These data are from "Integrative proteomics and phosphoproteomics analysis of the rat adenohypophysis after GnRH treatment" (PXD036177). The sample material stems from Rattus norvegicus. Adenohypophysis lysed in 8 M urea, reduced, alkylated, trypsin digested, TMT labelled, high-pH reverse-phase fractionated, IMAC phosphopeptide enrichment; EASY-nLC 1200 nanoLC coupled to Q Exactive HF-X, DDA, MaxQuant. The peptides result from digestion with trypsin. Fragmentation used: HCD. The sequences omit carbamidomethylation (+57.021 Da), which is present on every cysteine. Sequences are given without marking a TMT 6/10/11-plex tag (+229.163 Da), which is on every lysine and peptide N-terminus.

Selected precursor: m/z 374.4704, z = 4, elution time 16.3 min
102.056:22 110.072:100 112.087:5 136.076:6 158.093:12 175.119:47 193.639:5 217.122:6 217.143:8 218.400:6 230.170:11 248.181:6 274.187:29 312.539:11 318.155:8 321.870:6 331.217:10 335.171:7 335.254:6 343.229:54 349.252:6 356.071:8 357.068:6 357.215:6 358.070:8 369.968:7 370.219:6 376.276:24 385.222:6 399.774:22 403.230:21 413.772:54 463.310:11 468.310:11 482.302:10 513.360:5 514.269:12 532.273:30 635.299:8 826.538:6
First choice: RVVLEHEEVR [0.99]
PTMs: only the fixed ones; Molecular formula: C62[13C]4H112N19[15N]O19; Theoretical neutral mass: 1493.8517 Da; Matched intensity: 64%; Bonds covered: 7 of 9; Source protein: Coatomer subunit gamma-1 (Copg1, Q4AEF8); Location: 479-488; Specificity: one end was not made by the enzyme; Residues whose order the peaks leave open: V2-L4
Peak annotations:
102.06	immonium E
110.07	immonium H
112.09	immonium R-NH3
158.09	y1-NH3
175.12	y1
193.64	b1^2
230.17	tag ion
274.19	y2
321.87	b6^3
335.17	y5^2
349.25	b4^2
369.97	precursor-H2O^4
370.22	precursor-H2O^4 iso1
385.22	y3-H2O
403.23	y3
413.77	b5^2
468.31	b2-NH3
482.30	b6^2
532.27	y4
826.54	b5